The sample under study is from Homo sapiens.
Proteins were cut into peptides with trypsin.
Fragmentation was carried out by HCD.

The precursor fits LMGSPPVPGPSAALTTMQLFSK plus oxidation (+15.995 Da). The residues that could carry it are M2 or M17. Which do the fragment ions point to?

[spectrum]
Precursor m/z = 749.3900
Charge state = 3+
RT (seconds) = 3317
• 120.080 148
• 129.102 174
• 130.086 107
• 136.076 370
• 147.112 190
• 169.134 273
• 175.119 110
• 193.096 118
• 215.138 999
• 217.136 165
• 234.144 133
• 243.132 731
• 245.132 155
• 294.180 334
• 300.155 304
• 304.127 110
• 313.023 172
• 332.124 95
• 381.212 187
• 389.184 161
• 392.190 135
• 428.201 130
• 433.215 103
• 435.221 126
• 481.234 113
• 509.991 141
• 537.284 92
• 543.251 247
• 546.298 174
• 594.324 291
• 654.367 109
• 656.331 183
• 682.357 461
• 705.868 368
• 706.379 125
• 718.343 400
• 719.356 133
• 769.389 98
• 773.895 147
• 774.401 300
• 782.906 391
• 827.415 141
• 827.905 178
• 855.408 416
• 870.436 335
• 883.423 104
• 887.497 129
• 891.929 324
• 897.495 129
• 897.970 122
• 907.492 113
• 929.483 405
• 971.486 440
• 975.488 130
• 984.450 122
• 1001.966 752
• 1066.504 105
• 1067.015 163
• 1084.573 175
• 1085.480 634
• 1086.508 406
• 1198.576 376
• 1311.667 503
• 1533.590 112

On the basis of b7 at 682.357, y18 2+ at 929.483 and y8 at 971.486, the site that fits is M17, not M2. The site is M17: LMGSPPVPGPSAALTTM(+15.99)QLFSK.

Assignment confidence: high
Assignments: b7 682.357; y8 971.486; y18 2+ 929.483; y15 2+ 782.906; y13 2+ 705.868; y7 870.436; int PPV 294.180; y1 147.112; y3 381.212; y9 1084.573; y1-H2O 129.102; a2 217.136; b4 389.184; b2 245.132; imm F 120.080; y15-H2O 2+ 773.895; y2 234.144; y18-CH4SO 2+ 897.495; y8-CH4SO 907.492; y1-NH3 130.086; y6 769.389